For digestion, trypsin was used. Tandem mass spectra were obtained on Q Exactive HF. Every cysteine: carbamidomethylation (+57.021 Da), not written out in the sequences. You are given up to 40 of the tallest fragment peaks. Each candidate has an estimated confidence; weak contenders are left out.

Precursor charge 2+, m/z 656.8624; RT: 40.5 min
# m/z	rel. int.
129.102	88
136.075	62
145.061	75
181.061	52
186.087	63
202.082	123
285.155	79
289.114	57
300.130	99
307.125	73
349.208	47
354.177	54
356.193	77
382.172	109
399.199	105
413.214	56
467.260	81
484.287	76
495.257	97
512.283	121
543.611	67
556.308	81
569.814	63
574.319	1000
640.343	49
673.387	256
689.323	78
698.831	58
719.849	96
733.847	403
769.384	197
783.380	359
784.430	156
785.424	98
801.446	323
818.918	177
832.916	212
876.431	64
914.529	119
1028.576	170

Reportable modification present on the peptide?
No modification to report.

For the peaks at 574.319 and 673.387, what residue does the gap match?
With a residue mass of 99.068, valine (V) matches the gap of 99.068.

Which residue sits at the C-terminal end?
Lysine (K)

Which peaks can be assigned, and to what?
349.208 y3 +TTK | 574.319 y6 +PGA | 673.387 y7 +V | 801.446 y8 +Q | 914.529 y9 +I | 1028.576 y10 +N | 285.155 b3 +VGQ | 399.199 b4 +N | 512.283 b5 +I | 640.343 b6 +Q | 556.308 y6-H2O | 569.814 y11-H2O²⁺ | 382.172 b4-NH3 | 495.257 b5-NH3 | 129.102 a2 | 484.287 a5 | 186.087 int GQ | 300.130 int GQN | 356.193 int QNI | 413.214 int GQNI

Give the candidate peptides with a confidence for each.
  VGQNIQVPGATTK	secure

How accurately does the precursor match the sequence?
The deviation from the calculated m/z of 656.8646 is -3.4 ppm.

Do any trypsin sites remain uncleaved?
None were missed.

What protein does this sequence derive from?
LysM peptidoglycan-binding domain-containing protein (JH395_06210, A0AAP1JI66, Lactiplantibacillus plantarum), residues 137 to 149 (not unique: other genes encoding it, 2).

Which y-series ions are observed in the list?
y3, y6, y7, y8, y9 and y10.